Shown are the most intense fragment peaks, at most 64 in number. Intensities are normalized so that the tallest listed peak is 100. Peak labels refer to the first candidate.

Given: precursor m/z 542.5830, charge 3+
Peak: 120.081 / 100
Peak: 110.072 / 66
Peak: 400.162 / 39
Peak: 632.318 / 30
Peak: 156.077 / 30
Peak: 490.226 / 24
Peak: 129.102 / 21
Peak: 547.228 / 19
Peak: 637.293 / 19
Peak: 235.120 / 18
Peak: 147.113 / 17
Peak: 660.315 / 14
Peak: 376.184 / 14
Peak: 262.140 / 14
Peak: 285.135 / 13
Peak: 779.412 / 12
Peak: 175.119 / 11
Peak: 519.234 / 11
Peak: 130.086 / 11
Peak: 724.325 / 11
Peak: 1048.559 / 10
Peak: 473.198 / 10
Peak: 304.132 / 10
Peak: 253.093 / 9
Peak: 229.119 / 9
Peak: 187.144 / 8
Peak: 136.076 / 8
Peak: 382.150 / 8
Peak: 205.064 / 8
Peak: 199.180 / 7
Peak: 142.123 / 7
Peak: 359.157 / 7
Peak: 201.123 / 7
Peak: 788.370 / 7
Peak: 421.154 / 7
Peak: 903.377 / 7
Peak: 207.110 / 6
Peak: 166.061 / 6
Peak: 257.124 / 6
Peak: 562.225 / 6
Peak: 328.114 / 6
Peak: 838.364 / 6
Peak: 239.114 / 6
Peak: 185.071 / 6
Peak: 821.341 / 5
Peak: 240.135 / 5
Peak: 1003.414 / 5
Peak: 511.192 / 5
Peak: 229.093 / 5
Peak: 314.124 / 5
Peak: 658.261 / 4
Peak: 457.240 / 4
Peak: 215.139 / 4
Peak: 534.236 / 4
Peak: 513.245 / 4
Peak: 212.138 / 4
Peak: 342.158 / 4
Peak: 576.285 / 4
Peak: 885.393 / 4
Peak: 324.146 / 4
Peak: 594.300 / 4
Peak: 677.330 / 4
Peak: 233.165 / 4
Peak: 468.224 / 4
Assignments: 147.113 y1, 262.140 y2, 376.184 y3, 490.226 y4, 637.293 y5, 724.325 y6, 838.364 y7, 400.162 b3, 547.228 b4, 660.315 b5, 788.370 b6, 129.102 y1-H2O, 130.086 y1-NH3, 359.157 y3-NH3, 473.198 y4-NH3, 821.341 y7-NH3, 382.150 b3-H2O, 885.393 b7-NH3, 519.234 a4, 632.318 a5, 229.093 internal-NN, 253.093 internal-DH, 285.135 internal-HF, 513.245 internal-DHFL, 110.072 imm H, 120.081 imm F
Best match: FDHFLQNSFNNDK (99%)
PTMs: none | Monoisotopic mass: 1624.7270 Da | Precursor mass error: +0.1 ppm | Intensity explained: 64% | Order taken from the database: F1-H3

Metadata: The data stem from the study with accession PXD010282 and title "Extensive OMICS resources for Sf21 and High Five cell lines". Organisms in this study: Spodoptera frugiperda and Trichoplusia ni. Sample details: strain: Sf21; material: cells; extract: tryptic peptides, high pH reversed-phase prefractionated; method: MaxQuant Andromeda peak list, HCD FTMS. The digest was prepared with trypsin. The peak lists were processed by MaxQuant, which moves fragments of known charge to their 1+ m/z.